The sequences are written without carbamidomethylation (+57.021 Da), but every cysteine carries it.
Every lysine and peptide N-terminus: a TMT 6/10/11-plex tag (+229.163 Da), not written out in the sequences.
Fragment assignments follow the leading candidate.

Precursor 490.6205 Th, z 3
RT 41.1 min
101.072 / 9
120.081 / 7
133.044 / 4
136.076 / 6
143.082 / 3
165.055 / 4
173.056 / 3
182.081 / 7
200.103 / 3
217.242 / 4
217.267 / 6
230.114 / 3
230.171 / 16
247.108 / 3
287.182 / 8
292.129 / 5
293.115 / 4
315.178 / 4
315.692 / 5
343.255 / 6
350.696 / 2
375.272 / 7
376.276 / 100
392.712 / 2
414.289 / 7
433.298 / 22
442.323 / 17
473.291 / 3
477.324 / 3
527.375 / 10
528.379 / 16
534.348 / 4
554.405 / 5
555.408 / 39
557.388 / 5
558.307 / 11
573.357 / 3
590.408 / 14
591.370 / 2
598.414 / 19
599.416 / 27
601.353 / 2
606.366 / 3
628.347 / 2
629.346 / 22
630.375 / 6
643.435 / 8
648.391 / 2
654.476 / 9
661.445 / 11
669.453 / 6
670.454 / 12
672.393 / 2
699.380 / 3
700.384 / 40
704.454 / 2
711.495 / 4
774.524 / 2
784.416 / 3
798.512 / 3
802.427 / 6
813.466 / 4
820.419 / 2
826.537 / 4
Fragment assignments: [(376.276, "y1 +K"), (477.324, "y2 +T"), (606.366, "y3 +E"), (557.388, "b3 +TII"), (704.454, "b4 +F"), (120.081, "F immonium"), (133.044, "C(cam) immonium"), (230.171, "intact tag")]
Call: TIIFCETK
Reliability: 0.95
Mods: only the fixed ones; Chemical formula: C61[13C]8H114N12[15N]2O18S; Monoisotopic mass: 1468.8365 Da; Intensity explained: 24%; Bonds covered: 5 of 7; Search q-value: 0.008; Precursor neutral mass: 1468.840 Da

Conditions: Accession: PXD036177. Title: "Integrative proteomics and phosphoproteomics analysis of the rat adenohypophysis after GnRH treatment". The sample under study is from Rattus norvegicus. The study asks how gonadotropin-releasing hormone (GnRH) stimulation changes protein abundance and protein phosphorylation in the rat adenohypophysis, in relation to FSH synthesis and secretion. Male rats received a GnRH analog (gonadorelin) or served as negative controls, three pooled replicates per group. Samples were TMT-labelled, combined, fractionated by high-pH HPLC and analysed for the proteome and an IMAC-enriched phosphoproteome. Conditions of this sample: material: adenohypophysis; multiplexed conditions: negative control and GnRH (gonadorelin) treated. Proteins were subjected to digestion with trypsin. Fragment spectra were generated by HCD and measured on Q Exactive HF.